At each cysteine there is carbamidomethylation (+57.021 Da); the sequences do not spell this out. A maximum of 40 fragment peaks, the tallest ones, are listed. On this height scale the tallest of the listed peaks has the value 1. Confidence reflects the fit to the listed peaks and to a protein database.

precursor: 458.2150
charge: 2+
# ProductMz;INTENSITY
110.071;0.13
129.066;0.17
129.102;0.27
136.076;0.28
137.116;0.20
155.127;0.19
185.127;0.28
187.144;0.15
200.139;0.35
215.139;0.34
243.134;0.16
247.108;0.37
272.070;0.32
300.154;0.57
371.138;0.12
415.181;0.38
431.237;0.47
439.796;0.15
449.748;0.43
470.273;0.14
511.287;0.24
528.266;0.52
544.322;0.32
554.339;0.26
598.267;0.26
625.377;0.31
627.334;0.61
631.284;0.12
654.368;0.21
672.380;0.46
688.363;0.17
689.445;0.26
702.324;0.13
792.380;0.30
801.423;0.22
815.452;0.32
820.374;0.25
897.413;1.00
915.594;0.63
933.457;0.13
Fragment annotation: 185.127 is y1; 300.154 is y2; 415.181 is y3; 528.266 is y4; 627.334 is y5; 272.070 is b2-17; 371.138 is b3-17; 598.267 is b5-18
Sequence: QCVIDDR[Label:13C(6)15N(4)]
ID confidence: 0.99
Mods: a heavy SILAC label on R7 | Formula: C29[13C]6H60N8[15N]4O14S | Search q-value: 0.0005 | Protein's organism: Homo sapiens | Precursor neutral mass: 914.415 Da | Order taken from the database: Q1-C2

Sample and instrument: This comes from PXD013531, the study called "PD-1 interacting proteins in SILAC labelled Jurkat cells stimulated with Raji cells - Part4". Biological source: Homo sapiens. Recorded for this sample: strain: Jurkat T cells with heavy-labelled Raji B cells; material: PD-1-OST affinity-purified complexes from cell lysate; extract: Strep-Tactin affinity purification. Proteolysis: trypsin. Instrument of acquisition: Orbitrap Fusion Lumos. Charge deconvolution was applied to those fragments whose charge was readable.